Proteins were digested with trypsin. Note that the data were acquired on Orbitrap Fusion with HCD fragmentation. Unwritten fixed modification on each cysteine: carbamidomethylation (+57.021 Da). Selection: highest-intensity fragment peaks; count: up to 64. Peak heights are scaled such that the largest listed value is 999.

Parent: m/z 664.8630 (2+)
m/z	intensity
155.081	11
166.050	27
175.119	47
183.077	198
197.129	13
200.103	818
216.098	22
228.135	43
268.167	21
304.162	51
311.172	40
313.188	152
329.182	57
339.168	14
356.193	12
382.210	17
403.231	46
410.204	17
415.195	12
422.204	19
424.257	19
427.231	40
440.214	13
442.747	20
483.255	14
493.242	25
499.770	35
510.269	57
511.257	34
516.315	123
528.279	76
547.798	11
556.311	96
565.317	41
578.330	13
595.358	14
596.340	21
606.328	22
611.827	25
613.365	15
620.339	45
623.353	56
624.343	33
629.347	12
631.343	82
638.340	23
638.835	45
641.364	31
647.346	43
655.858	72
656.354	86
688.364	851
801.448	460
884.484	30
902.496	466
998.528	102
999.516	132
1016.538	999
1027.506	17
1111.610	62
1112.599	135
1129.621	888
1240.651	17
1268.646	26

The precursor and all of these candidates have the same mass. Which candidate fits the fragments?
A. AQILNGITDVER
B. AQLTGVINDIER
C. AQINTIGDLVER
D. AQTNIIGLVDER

C, that is, AQINTIGDLVER. The counts of b and y ions that match are 9 for A, 8 for B, 17 for C and 12 for D.

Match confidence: firm
Fragment matches:
175.119  y1
183.077  b2-NH3
200.103  b2
216.098  NT internal
228.135  IN internal
304.162  y2
311.172  INT-H2O internal
313.188  b3
329.182  INT internal
356.193  QIN internal
403.231  y3
410.204  b4-NH3
427.231  b4
442.747  y8-H2O 2+
499.770  y9-H2O 2+
510.269  b5-H2O
511.257  b5-NH3
516.315  y4
528.279  b5
556.311  y10-H2O 2+
565.317  y10 2+
613.365  a6
620.339  y11-H2O 2+
623.353  b6-H2O
624.343  b6-NH3
629.347  y11 2+
631.343  y5
641.364  b6
655.858  prec-H2O 2+
656.354  prec-NH3 2+
688.364  y6
801.448  y7
884.484  y8-H2O
902.496  y8
998.528  y9-H2O
999.516  y9-NH3
1016.538  y9
1111.610  y10-H2O
1112.599  y10-NH3
1129.621  y10
1240.651  y11-NH3